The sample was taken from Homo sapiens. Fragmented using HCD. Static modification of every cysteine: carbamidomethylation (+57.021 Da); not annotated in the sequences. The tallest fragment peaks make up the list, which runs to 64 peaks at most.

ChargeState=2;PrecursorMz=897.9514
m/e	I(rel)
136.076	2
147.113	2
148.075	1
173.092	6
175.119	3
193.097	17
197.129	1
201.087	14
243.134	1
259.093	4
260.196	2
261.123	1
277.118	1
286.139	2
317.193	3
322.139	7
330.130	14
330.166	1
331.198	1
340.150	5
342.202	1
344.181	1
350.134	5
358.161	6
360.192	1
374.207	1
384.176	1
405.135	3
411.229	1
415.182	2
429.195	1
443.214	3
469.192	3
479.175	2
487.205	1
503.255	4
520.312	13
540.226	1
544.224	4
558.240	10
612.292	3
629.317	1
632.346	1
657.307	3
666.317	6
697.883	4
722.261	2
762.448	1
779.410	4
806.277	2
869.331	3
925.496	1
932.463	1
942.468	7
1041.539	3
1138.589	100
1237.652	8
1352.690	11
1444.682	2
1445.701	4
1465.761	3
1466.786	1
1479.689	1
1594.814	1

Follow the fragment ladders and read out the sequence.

The precursor m/z of 897.9514 at charge 2+ translates to a neutral mass of 1793.888 Da.

y series, read from the C-terminus, beginning at water plus a proton (19.018):
y1 175.119: +156.101 = R
y3 317.193: +142.074 = maybe A + A
y? 503.255: +186.062 = a gap that may be W, or A + D, or E + G (this step gives no order)
y? 666.317: +163.062 = Y
y? 779.410: +113.093 = L/I
y? 942.468: +163.058 = Y
y? 1041.539: +99.071 = V
y? 1138.589: +97.050 = P
y? 1237.652: +99.063 = V
y? 1352.690: +115.038 = D
y? 1465.761: +113.071 = L/I
y? 1594.814: +129.053 = E
Spacing between the final y ion and MH+: 200.08 = a gap that may be A + E (this step gives no order)

b ladder (N-terminus first), start = proton (1.007):
b2 201.087: +200.080 = a gap that may be A + E (this step gives no order)
b3 330.130: +129.043 = E
b4 443.214: +113.084 = L/I
b5 558.240: +115.026 = D
b6 657.307: +99.067 = V

The steps fix [200.080]ELDVPVYLY[186.062][142.074]R, where a mass stands for residues that they leave open. L = Leu or Ile.

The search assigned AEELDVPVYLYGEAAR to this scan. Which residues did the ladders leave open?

Gap 200.080 -> AE (200.080)
Gap 186.062 -> GE (186.064)
Gap 142.074 -> AA (142.074)
Calculated mass 1793.884 Da; observed 1793.888 Da.

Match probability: 0.99
Ion assignments:
mz,ion
175.119,y1
317.193,y3
503.255,y5
666.317,y6
779.410,y7
942.468,y8
1041.539,y9
1138.589,y10
1237.652,y11
1352.690,y12
1465.761,y13
1594.814,y14
201.087,b2
330.130,b3
443.214,b4
558.240,b5
657.307,b6
540.226,b5-H2O
173.092,a2
629.317,a6
197.129,int VP
243.134,int EL
259.093,int EE
340.150,int ELD-H2O
350.134,int YGE
358.161,int ELD
360.192,int PVY
487.205,int EELD
136.076,immonium Y